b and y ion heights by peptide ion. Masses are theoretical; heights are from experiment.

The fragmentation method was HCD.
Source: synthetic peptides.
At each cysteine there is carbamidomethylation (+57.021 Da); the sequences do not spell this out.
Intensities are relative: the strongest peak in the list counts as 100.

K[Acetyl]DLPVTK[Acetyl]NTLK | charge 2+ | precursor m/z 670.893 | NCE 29
147.113 [29] y1; 260.197 [8] y2; 286.140 [62] b2; 361.245 [2] y3; 399.224 [46] b3;
471.785 [11] y8++; 475.287 [8] y4; 528.327 [11] y9++; 645.393 [9] y5; 746.441 [19] y6;
845.509 [8] y7; 942.562 [100] y8; 1055.646 [17] y9; 1170.673 [11] y10

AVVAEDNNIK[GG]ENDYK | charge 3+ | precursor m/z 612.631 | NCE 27
147.113 [13] y1; 171.113 [100] b2; 270.181 [24] b3; 310.176 [46] y2; 341.218 [3] b4;
425.203 [9] y3; 455.717 [3] y6++; 512.259 [4] y7++; 539.246 [24] y4; 668.289 [45] y5;
683.815 [19] y10++; 748.337 [31] y11++; 783.855 [89] y12++; 813.374 [3] b8; 833.389 [93] y13++;
910.427 [74] y6; 1023.511 [17] y7; 1137.553 [17] y8; 1251.596 [8] y9; 1366.623 [10] y10

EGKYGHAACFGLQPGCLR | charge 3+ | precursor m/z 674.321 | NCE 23
301.658 [12] y5++; 487.711 [5] b9++; 505.255 [5] y4; 561.245 [5] b10++; 589.756 [5] b11++;
602.308 [85] y5; 646.298 [22] b12++; 675.326 [100] y12++; 710.327 [51] b13++; 730.366 [22] y6;
853.898 [5] y15++; 900.472 [7] y8; 1047.540 [5] y9; 1291.589 [5] b12

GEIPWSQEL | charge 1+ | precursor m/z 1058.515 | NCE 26
389.203 [3] y3; 397.208 [5] b4; 476.235 [3] y4; 583.287 [3] b5; 670.320 [7] b6;
759.367 [100] y6; 798.378 [6] b7; 872.451 [9] y7; 927.421 [8] b8

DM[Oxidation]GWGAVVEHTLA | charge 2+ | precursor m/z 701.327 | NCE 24
203.139 [6] y2; 263.070 [70] b2; 304.187 [2] y3; 320.091 [48] b3; 441.246 [17] y4;
506.170 [40] b4; 541.785 [2] y10++; 549.737 [3] b10++; 563.192 [15] b5; 570.288 [27] y5;
600.261 [34] b11++; 634.229 [21] b6; 643.814 [5] y12++; 656.803 [47] b12++; 669.357 [61] y6;
733.297 [27] b7; 768.425 [31] y7; 832.366 [9] b8; 839.462 [19] y8; 896.484 [100] y9;
961.408 [4] b9; 1082.563 [15] y10; 1098.467 [3] b10; 1139.584 [57] y11; 1199.515 [5] b11

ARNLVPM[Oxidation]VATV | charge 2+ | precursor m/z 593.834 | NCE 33
118.086 [3] y1; 219.134 [19] y2; 228.146 [1] b2; 277.674 [2] b5++; 290.171 [1] y3;
326.200 [14] b6++; 342.188 [2] b3; 399.718 [23] b7++; 449.252 [9] b8++; 455.272 [11] b4;
484.771 [2] b9++; 535.295 [2] b10++; 554.341 [100] b5; 633.328 [10] y6; 798.429 [33] b7;
897.497 [11] b8; 968.535 [11] b9

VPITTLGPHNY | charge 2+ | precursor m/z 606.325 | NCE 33
182.081 [13] y1; 197.128 [40] b2; 296.124 [8] y2; 310.213 [6] b3; 411.260 [7] b4;
433.183 [16] y3; 458.766 [4] b9++; 512.308 [2] b5; 515.788 [4] b10++; 530.236 [23] y4;
556.790 [43] y10++; 587.257 [48] y5; 682.413 [2] b7; 700.341 [23] y6; 779.466 [1] b8;
801.389 [34] y7; 902.437 [100] y8; 916.525 [3] b9; 1015.521 [37] y9; 1112.573 [15] y10

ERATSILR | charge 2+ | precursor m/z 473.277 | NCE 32
175.119 [75] y1; 286.151 [11] b2; 288.203 [9] y2; 357.188 [2] b3; 401.287 [7] y3;
408.756 [100] y7++; 488.319 [20] y4; 545.268 [11] b5; 589.367 [19] y5; 658.352 [34] b6;
660.404 [41] y6; 771.436 [22] b7

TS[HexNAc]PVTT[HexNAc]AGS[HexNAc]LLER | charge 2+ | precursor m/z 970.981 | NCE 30
175.119 [39] y1; 304.162 [19] y2; 417.246 [20] y3; 530.330 [24] y4; 820.441 [9] y5;
877.463 [79] y6; 948.500 [100] y7; 1252.627 [29] y8; 1353.674 [60] y9; 1549.796 [86] y11

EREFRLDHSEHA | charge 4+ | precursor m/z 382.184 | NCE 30
222.098 [1] y4++; 227.114 [24] y2; 270.124 [1] y7+++; 286.151 [8] b2; 290.627 [7] y5++;
356.156 [3] y3; 359.685 [7] b5++; 361.849 [8] b8+++; 371.181 [13] y9+++; 390.860 [3] b9+++;
404.683 [2] y7++; 414.195 [3] y10+++; 415.194 [17] b3; 433.874 [3] b10+++; 443.188 [23] y4;
473.741 [100] b7++; 479.560 [3] b11+++; 542.270 [8] b8++; 562.262 [1] b4; 585.786 [8] b9++;
650.307 [19] b10++

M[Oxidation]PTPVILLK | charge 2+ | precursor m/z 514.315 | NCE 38
147.113 [100] y1; 245.095 [54] b2; 260.197 [60] y2; 341.747 [9] y6++; 346.143 [14] b3;
373.281 [33] y3; 440.797 [3] y8++; 486.365 [27] y4; 542.264 [12] b5; 585.433 [9] y5;
655.348 [12] b6; 682.486 [41] y6; 783.534 [8] y7; 880.587 [7] y8

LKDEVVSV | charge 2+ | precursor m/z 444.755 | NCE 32
118.086 [46] y1; 205.118 [100] y2; 242.186 [9] b2; 304.187 [2] y3; 357.213 [8] b3;
386.216 [2] b7++; 486.256 [8] b4; 585.324 [28] b5; 684.393 [13] b6; 771.425 [4] b7;
775.420 [3] y7

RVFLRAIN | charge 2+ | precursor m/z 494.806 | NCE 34
133.061 [52] y1; 246.145 [10] y2; 256.177 [9] b2; 336.719 [100] b5++; 372.237 [64] b6++;
403.245 [26] b3; 428.779 [90] b7++; 473.283 [4] y4; 516.329 [33] b4; 586.367 [9] y5;
733.436 [49] y6; 832.504 [46] y7